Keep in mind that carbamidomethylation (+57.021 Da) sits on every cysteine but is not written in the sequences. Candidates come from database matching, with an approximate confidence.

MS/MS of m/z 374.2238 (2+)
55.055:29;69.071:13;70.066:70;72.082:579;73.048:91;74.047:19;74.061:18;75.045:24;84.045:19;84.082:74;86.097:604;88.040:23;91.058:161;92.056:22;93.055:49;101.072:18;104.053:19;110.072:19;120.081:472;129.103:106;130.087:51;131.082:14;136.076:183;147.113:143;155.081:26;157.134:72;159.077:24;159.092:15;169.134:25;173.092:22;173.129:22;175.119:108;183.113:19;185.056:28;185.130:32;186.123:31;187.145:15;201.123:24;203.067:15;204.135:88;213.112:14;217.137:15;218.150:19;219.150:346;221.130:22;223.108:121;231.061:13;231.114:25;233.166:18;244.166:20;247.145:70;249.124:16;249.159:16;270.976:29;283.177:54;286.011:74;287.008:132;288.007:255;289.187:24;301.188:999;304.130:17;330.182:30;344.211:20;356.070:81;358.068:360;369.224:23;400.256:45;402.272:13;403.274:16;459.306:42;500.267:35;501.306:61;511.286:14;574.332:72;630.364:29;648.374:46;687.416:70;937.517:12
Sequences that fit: {"VFTVPGK": "secure, 99%"}
Elemental formula: C36H58N8O9
Theoretical neutral mass: 746.4327 Da
Error: +0.5 ppm
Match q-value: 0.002
Species: Escherichia coli
Peptide ends: one end was not made by the enzyme
Peak annotations: 70.066: imm(P) | 72.082: imm(V) | 74.061: imm(T) | 84.082: imm(K-NH3) | 120.081: imm(F) | 129.103: y1-H2O | 130.087: y1-NH3 | 147.113: y1 | 155.081: int. PG | 173.129: int. TV-CO | 183.113: int. TV-H2O | 186.123: y2-H2O | 201.123: int. TV | 204.135: y2 | 219.150: a2 | 221.130: int. FT-CO | 231.114: int. FT-H2O | 247.145: b2 | 249.124: int. FT | 283.177: y3-H2O | 301.188: y3 | 330.182: b3-H2O | 400.256: y4 | 501.306: y5 | 630.364: y6-H2O | 648.374: y6

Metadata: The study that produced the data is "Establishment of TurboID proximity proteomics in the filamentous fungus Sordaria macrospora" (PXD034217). The biological source of the sample is Sordaria macrospora. Conditions of this sample: material: mycelium; medium: Sordaria Westergaard's medium with 50 nM biotin and 40 mg/L arginine; time: 4 days growth; treatment: biotin boost 10 µM, 30 min; extract: biotin affinity purification (Strep-Tactin). Peptides were generated by digestion with trypsin. The mass spectrometer used for acquisition was Q Exactive HF. Where isotope peaks gave a fragment's charge, it was converted to its singly charged m/z.